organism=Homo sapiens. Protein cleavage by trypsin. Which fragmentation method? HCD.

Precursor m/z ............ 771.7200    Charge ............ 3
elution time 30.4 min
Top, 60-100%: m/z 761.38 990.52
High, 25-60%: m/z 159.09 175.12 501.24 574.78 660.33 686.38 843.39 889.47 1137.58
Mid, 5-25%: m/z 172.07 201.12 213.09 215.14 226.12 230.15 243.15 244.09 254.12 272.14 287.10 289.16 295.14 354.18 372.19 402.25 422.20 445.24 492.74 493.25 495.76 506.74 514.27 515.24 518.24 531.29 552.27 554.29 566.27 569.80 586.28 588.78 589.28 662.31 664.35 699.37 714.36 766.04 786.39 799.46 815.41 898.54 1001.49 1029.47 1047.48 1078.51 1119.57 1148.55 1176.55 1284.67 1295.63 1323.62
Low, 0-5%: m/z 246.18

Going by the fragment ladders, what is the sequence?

Taking the precursor at m/z 771.7200 with its charge of 3+, we get a neutral mass of 2312.138 Da.

y series, read from the C-terminus, starting from water plus a proton (19.018):
y1 175.12: +156.10 = R
y2 289.16: +114.04 = N
y3 402.25: +113.09 = L/I
y4 531.29: +129.04 = E
y5 660.33: +129.04 = E
y6 761.38: +101.05 = T
y7 889.47: +128.09 = K
y8 990.52: +101.05 = T
y9 1137.58: +147.06 = F
y10 1284.67: +147.09 = F
From the final y ion to the full peptide (MH+): 1028.48 = residues left unassigned

Take a proton (1.007) as the start and read the b series from the N-terminus:
b 514.27: +513.26 = residues left unassigned
b 714.36: +200.09 = a gap that could be A + E
b 843.39: +129.03 = E
b 1029.47: +186.08 = W
b 1176.55: +147.08 = F
b 1323.62: +147.07 = F

These steps get as far as [513.26][200.09]EWFFTKTEELNR, leaving the gaps open. I and L are not distinguished.

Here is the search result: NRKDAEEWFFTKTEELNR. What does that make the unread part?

- NRKD: calculated 513.266, observed 513.26
- AE: calculated 200.080, observed 200.09
Its calculated mass is 2312.119 Da, and the precursor gives 2312.138.

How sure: good
Fragment annotation: y6 = 761.38; y8 = 990.52; y7 = 889.47; y9 = 1137.58; imm. W = 159.09; b7 = 843.39; y1 = 175.12; y5 = 660.33; b9 = 1176.55; y10 = 1284.67; y4 = 531.29; b8 = 1029.47; y3 = 402.25; int. TK = 230.15; b6 = 714.36; y2 = 289.16; b9++ M+1 = 589.28; a9 = 1148.55; b2-NH3 = 254.12; y6-H2O++ = 372.19; b9++ = 588.78; b4 = 514.27; b8++ = 515.24; p-NH3+++ = 766.04; b10 = 1323.62; y7++ = 445.24; b10++ = 662.31; int. FF = 295.14; y9-H2O = 1119.57; y8++ = 495.76; b7++ = 422.20; y2-NH3 = 272.14